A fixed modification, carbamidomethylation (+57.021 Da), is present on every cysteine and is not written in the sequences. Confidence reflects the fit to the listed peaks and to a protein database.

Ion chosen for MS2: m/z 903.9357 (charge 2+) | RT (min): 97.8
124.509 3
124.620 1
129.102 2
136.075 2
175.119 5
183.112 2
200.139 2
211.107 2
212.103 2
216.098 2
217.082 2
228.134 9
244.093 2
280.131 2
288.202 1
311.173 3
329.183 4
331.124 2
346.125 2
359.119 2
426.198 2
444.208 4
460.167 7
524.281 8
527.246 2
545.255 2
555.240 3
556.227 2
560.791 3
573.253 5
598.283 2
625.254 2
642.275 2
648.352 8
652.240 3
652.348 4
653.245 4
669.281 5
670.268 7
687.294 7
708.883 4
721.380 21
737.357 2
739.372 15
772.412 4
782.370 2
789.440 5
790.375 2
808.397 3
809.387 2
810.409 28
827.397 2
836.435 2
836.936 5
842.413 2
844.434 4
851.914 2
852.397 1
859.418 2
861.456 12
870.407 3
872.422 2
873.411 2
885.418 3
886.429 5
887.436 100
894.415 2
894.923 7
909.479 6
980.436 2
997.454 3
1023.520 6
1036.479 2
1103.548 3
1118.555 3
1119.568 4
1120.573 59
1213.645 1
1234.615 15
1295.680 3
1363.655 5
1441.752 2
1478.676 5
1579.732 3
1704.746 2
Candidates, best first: no peptide assigned

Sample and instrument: The sample: organism: Synechococcus; treatment: uninfected. Peptides were produced with trypsin as the protease. Peptides were fragmented with HCD and the spectra were recorded on Q Exactive.